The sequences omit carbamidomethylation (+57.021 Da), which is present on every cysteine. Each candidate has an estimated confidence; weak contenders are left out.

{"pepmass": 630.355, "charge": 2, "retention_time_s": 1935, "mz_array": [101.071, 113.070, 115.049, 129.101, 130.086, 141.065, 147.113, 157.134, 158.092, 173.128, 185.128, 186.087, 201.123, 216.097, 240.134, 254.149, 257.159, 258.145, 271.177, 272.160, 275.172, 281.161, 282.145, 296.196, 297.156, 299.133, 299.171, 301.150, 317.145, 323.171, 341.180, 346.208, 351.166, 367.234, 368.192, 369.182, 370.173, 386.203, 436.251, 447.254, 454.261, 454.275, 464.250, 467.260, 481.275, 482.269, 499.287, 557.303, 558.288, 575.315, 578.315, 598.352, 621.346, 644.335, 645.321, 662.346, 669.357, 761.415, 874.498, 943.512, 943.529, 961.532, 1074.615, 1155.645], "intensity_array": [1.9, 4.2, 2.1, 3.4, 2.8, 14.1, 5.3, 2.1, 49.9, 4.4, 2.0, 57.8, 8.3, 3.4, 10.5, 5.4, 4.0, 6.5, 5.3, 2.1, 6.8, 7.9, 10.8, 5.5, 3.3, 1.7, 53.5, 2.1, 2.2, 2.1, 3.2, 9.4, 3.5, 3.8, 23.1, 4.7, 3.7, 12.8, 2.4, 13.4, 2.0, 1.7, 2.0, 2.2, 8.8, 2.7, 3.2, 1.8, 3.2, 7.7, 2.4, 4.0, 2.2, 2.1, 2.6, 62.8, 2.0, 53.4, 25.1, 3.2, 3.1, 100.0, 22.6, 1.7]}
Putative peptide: NALSLVSQTAQK
Certainty: 99%
Also possible: none
Mods: none
Monoisotopic mass: 1258.6881 Da
Precursor neutral mass: 1258.695 Da
Order not shown by the fragments: N1-A2
Peak identities: 961.532 [y9+]; 662.346 [y6+]; 186.087 [b2+]; 299.171 [b3+]; 761.415 [y7+]; 158.092 [a2+]; 874.498 [y8+]; 368.192 [b4-H2O+]; 1074.615 [y10+]; 447.254 [y4+]; 386.203 [b4+]; 282.145 [b3-NH3+]; 346.208 [y3+]; 201.123 [LS internal]; 281.161 [b3-H2O+]; 575.315 [y5+]; 275.172 [y2+]; 258.145 [y2-NH3+]; 254.149 [ALS-H2O internal]; 147.113 [y1+]; 271.177 [a3+]; 173.128 [LS-CO internal]; 598.352 [b6+]; 257.159 [y2-H2O+]; 216.097 [SQ internal]; 129.101 [y1-H2O+]; 499.287 [b5+]; 558.288 [y5-NH3+]; 943.529 [y9-H2O+]; 130.086 [y1-NH3+]; 645.321 [y6-NH3+]; 317.145 [SQT internal]; 621.346 [precursor-H2O++]; 272.160 [ALS internal]; 157.134 [AL-CO internal]; 301.150 [QTA internal]; 644.335 [y6-H2O+]; 185.128 [AL internal]; 101.071 [Imm-Q]; 557.303 [y5-H2O+]; 299.133 [SQT-H2O internal]

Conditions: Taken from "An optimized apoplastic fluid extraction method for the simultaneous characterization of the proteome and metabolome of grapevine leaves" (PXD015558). Organism of origin: Vitis vinifera. The sample: material: leaf apoplastic fluid; extract: apoplastic proteins, methanol/ammonium acetate precipitated, in-gel trypsin digest. The protein sample was treated with trypsin for digestion. Instrument used: TripleTOF 6600.